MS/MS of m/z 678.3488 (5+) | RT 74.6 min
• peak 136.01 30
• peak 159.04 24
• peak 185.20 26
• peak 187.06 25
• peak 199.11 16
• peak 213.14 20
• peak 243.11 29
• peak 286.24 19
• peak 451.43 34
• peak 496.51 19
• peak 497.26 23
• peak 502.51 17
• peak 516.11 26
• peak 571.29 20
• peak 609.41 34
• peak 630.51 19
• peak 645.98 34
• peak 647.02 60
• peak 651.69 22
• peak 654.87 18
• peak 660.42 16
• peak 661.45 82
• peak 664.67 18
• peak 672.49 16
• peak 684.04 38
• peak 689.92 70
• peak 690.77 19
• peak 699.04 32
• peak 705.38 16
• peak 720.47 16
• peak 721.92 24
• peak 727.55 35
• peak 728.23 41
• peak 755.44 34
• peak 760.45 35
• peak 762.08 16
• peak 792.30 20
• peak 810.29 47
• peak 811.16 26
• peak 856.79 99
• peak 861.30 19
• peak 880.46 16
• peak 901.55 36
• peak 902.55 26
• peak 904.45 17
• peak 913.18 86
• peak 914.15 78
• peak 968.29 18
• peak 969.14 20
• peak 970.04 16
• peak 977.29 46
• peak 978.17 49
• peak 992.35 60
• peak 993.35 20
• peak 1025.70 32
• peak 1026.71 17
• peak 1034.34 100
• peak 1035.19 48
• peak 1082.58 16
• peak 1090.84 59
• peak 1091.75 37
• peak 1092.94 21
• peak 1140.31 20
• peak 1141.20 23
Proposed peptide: MPCAEDYLSVVLNQLCVLHEKTPVSDRVTK, 90%
PTMs: none | Molecular formula: C147H243N39O46S3 | Calculated monoisotopic mass: 3386.7037 Da | Backbone bonds with an ion: 13 of 29 | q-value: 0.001 | From protein: Albumin (ALB, P02768) | Position in protein: 470-499 | Residues the ladder does not order: M1-D6, L8-V10, C16-V17, E20-T22, P23-V24, S25-K30
Annotation: [(136.01, "imm. Y"), (451.43, "y8^2"), (609.41, "y16^3"), (630.51, "y11^2"), (647.02, "b6"), (689.92, "y18^3"), (699.04, "y12^2"), (705.38, "y6"), (727.55, "y19^3"), (755.44, "y13^2"), (760.45, "y20^3"), (792.30, "b7-H2O"), (810.29, "b7"), (811.16, "b7 13C"), (856.79, "y15^2"), (901.55, "y8"), (902.55, "y8 13C"), (913.18, "y16^2"), (977.29, "y17^2"), (992.35, "b9-H2O"), (993.35, "b9-H2O 13C"), (1034.34, "y18^2"), (1090.84, "y19^2"), (1140.31, "y20^2")]

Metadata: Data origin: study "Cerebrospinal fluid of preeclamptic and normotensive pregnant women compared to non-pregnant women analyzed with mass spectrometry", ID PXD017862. The origin of the sample is Homo sapiens. Sample details: material: cerebrospinal fluid; clinical group: non-pregnant. Digestion was done with trypsin. The peptide ions were fragmented by HCD; the mass spectrometer was Orbitrap Fusion Lumos. Expect fragment mass errors of up to 0.5 m/z.